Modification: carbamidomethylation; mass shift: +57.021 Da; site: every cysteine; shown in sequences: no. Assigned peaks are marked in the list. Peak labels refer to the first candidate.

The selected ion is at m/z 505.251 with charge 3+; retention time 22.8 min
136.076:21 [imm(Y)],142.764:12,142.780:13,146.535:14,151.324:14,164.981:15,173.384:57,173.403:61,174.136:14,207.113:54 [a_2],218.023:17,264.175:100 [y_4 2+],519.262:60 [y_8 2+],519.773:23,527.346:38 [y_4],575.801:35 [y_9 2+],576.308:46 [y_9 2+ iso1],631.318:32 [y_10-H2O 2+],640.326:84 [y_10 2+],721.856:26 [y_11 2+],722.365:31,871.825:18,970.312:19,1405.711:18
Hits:
#1 AYEIHEEDPVRR [fairly confident, 90%]
Elemental formula: C65H100N20O22
Intensity explained: 60%
Protein: p-aminobenzoate N-oxygenase AurF (FEAC_14740, A0A0D8FUP8)
Organism: Ferrimicrobium acidiphilum
Order not fixed by the main ion series: H5-D8, P9-R12

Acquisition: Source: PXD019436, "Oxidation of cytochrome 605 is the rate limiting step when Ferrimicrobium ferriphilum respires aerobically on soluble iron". This one is from Ferrimicrobium acidiphilum DSM 19497. Conditions of this sample: run type: fraction series; strain: DSM 19497; material: cells; fraction: basic reverse phase fraction 03. Protein cleavage by trypsin. The fragmentation method was HCD, and the measurements were made on Orbitrap Fusion.